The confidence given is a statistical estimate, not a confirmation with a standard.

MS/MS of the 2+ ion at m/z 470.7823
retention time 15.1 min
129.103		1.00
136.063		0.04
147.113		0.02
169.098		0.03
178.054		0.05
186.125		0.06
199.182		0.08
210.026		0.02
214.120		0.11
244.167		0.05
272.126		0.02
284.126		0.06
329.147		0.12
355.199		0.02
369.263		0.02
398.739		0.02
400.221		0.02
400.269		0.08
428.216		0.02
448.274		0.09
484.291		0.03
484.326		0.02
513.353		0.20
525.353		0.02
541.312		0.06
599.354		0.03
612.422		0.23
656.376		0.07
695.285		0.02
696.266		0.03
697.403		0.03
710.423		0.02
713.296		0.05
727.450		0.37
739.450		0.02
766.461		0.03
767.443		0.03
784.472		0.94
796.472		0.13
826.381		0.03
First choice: [+57.0215]-VGDVIRPK
Assignment confidence: 0.65
Close rivals: none close
Matched peaks: a1 = 129.103, y7 = 784.472, y6 = 727.450, y5 = 612.422, y4 = 513.353, b3 = 329.147, b2 = 214.120, y3 = 400.269, a2 = 186.125, y2 = 244.167, y7-NH3 = 767.443, b6 = 697.403, y7-H2O = 766.461, int(DVIR) = 484.291, int(GDV) = 272.126, b4 = 428.216, a4 = 400.221, y1 = 147.113, y6-NH3 = 710.423, int(VIR) = 369.263

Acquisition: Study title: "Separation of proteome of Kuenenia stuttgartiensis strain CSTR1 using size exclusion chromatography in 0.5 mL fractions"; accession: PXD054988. Sample source (organism): Candidatus Kuenenia stuttgartensis. The sample: run type: fraction series; strain: CSTR1; material: cell extract; extract: size exclusion fraction F4 (0.5 mL); fraction: F4. Enzymatic digestion was performed using trypsin. How were the spectra acquired? On Orbitrap Fusion, using HCD.